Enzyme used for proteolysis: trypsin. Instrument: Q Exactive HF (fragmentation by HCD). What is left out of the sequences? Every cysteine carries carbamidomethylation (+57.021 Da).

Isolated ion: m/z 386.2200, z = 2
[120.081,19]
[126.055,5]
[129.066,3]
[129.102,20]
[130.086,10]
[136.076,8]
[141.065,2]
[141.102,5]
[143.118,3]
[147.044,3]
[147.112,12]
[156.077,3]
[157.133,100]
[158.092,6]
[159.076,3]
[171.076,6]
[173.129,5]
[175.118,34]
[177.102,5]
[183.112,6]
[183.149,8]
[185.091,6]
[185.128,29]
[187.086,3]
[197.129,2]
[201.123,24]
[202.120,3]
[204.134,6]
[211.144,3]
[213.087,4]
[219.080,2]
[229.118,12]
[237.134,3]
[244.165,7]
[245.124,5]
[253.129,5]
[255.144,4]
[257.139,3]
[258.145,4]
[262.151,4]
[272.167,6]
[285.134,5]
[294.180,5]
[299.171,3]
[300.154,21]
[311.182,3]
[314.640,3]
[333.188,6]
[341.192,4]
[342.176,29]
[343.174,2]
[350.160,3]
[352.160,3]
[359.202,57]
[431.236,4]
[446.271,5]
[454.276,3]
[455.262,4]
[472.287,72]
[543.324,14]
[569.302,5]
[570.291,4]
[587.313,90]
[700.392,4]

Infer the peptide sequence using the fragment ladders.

The precursor ion at m/z 386.2200 carries charge 2+, so its neutral mass is 770.425 Da.

y-ion series, C-terminus onward, starting at 19.018 (water plus a proton):
y1 175.118: +156.100 = R
y2 262.151: +87.033 = S
y3 359.202: +97.051 = P
y4 472.287: +113.085 = L/I
y5 587.313: +115.026 = D
y6 700.392: +113.079 = L/I
Last y -> MH+ (whole peptide): 71.04 = A

Here is the b series, read from the N-terminus and starting from a proton (1.007):
b2 185.128: +184.121 = perhaps A + L/I (order unknown)
b3 300.154: +115.026 = D

The match is the peptide ALDLPSR. Its calculated mass is 770.429 Da. Note that the steps do not separate L from I.

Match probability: 99%
Peak labels: y1 at 175.118 | y2 at 262.151 | y3 at 359.202 | y4 at 472.287 | y5 at 587.313 | y6 at 700.392 | b2 at 185.128 | b3 at 300.154 | y1-NH3 at 158.092 | y2-NH3 at 245.124 | y3-H2O at 341.192 | y3-NH3 at 342.176 | y4-H2O at 454.276 | y4-NH3 at 455.262 | y5-H2O at 569.302 | y5-NH3 at 570.291 | a2 at 157.133 | internal LP-CO at 183.149 | internal PS at 185.091 | internal LD-CO at 201.123 | internal LP at 211.144 | internal LD at 229.118